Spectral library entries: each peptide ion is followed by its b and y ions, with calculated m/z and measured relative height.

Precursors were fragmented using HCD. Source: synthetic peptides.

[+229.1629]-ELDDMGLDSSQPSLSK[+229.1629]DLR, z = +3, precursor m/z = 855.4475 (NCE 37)
175.1190 <170> [y1+] 288.2030 <999> [y2+] 359.2128 <200> [b1+]
403.2299 <30> [y3+] 472.2969 <80> [b2+] 572.8480 <170> [y8++]
587.3238 <240> [b3+] 680.3933 <20> [y10++] 702.3508 <430> [b4+]
723.9093 <270> [y11++] 781.4228 <20> [y12++] 833.3912 <150> [b5+]
847.5199 <60> [y5+] 866.4756 <20> [y14++] 890.4127 <330> [b6+]
931.9958 <80> [y15++] 960.6039 <20> [y6+] 1003.4968 <60> [b7+]
1118.5237 <180> [b8+] 1139.0697 <120> [b17++] 1144.6887 <260> [y8+]
1292.5878 <20> [b10+] 1420.6464 <30> [b11+] 1446.8114 <30> [y11+]

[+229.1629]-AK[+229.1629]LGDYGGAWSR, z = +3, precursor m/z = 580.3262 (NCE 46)
175.1190 <829> [y1+] 262.1510 <160> [y2+] 301.2073 <310> [b1+]
329.7362 <160> [b2++] 386.2783 <80> [b3++] 414.7890 <80> [b4++]
448.2303 <80> [y3+] 472.3025 <999> [b5++] 519.2674 <50> [y4+]
553.8342 <120> [b6++] 576.2889 <80> [y5+] 582.3448 <350> [b7++]
610.8556 <559> [b8++] 633.3104 <190> [y6+] 646.3741 <90> [b9++]
658.4652 <50> [b2+] 719.8857 <30> [y11++] 782.9298 <20> [b11++]
796.3737 <909> [y7+] 911.4006 <60> [y8+] 943.5977 <60> [b5+]
968.4221 <160> [y9+] 1081.5061 <120> [y10+] 1163.6825 <10> [b7+]
1220.7040 <40> [b8+] 1291.7411 <10> [b9+]

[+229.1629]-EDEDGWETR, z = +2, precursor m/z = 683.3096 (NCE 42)
175.1190 <879> [y1+] 276.1666 <879> [y2+] 359.2128 <220> [b1+]
405.2092 <60> [y3+] 474.2397 <559> [b2+] 591.2885 <40> [y4+]
603.2823 <170> [b3+] 648.3100 <999> [y5+] 718.3093 <509> [b4+]
763.3369 <90> [y6+] 775.3307 <509> [b5+] 892.3795 <230> [y7+]
961.4100 <190> [b6+] 1007.4065 <150> [y8+] 1090.4526 <80> [b7+]
1191.5004 <60> [b8+]

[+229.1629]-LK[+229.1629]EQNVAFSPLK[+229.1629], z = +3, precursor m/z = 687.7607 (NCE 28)
293.7099 <130> [y3++] 337.2259 <50> [y4++] 343.2543 <30> [b1+]
350.7597 <20> [b2++] 376.2757 <120> [y1+] 415.2810 <100> [b3++]
479.3103 <80> [b4++] 489.3598 <60> [y2+] 536.3318 <360> [b5++]
585.8660 <729> [b6++] 586.4125 <559> [y3+] 621.3845 <999> [b7++]
673.4446 <420> [y4+] 694.9188 <729> [b8++] 738.4348 <689> [b9++]
820.5130 <300> [y5+] 843.5032 <40> [b11++] 860.0139 <30> [y11++]
891.5501 <230> [y6+] 990.6185 <30> [y7+] 1071.6562 <10> [b5+]
1104.6615 <20> [y8+] 1170.7247 <10> [b6+] 1232.7201 <20> [y9+]
1388.8302 <10> [b8+]

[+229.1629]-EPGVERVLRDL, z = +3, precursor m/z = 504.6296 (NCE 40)
132.1019 <67> [y1+] 247.1288 <53> [y2+] 359.2128 <719> [b1+]
386.2454 <133> [y6++] 403.2299 <120> [y3+] 449.2532 <200> [b6++]
450.7667 <40> [y7++] 456.2656 <40> [b2+] 498.7874 <120> [b7++]
513.2870 <999> [b3+] 516.3140 <173> [y4+] 555.3295 <133> [b8++]
577.3380 <559> [y10++] 612.3555 <360> [b4+] 615.3824 <186> [y5+]
741.3980 <67> [b5+]

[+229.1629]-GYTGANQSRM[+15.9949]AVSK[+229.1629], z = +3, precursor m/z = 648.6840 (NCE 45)
287.1917 <420> [b1+] 376.2757 <509> [y1+] 450.2550 <390> [b2+]
463.3078 <999> [y2+] 551.3027 <330> [b3+] 562.3762 <410> [y3+]
582.8016 <200> [b9++] 608.3242 <719> [b4+] 633.4133 <549> [y4+]
679.3613 <649> [b5+] 793.4042 <579> [b6+] 921.4628 <280> [b7+]
1008.4948 <280> [b8+]

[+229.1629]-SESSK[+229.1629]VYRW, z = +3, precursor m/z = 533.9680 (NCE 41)
205.0972 <50> [y1+] 317.2022 <120> [b1+] 361.1983 <50> [y2+]
446.2448 <230> [b2+] 489.2870 <999> [b5++] 524.2616 <70> [y3+]
533.2769 <130> [b3+] 538.8212 <509> [b6++] 577.8296 <130> [y7++]
620.3529 <440> [b7++] 623.3300 <50> [y4+] 642.3509 <70> [y8++]

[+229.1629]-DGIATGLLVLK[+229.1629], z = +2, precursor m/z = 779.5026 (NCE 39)
345.1971 <999> [b1+] 376.2757 <350> [y1+] 402.2186 <60> [b2+]
489.3598 <300> [y2+] 515.3027 <100> [b3+] 586.3398 <120> [b4+]
588.4282 <140> [y3+] 687.3875 <60> [b5+] 701.5123 <90> [y4+]
744.4089 <140> [b6+] 857.4930 <190> [b7+] 871.6178 <70> [y6+]
970.5771 <210> [b8+] 972.6655 <40> [y7+] 1043.7026 <40> [y8+]
1069.6455 <120> [b9+] 1182.7295 <60> [b10+] 1213.8081 <180> [y10+]

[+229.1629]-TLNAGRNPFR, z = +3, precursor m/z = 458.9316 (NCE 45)
175.1190 <999> [y1+] 210.1237 <30> [y3++] 322.1874 <70> [y2+]
331.2179 <519> [b1+] 345.1957 <40> [y5++] 409.2250 <20> [y7++]
419.2401 <260> [y3+] 421.7559 <130> [b6++] 444.3019 <320> [b2+]
466.2465 <20> [y8++] 478.7774 <210> [b7++] 522.7885 <20> [y9++]
533.2831 <120> [y4+] 558.3448 <310> [b3+] 629.3820 <70> [b4+]
686.4034 <110> [b5+] 842.5046 <20> [b6+]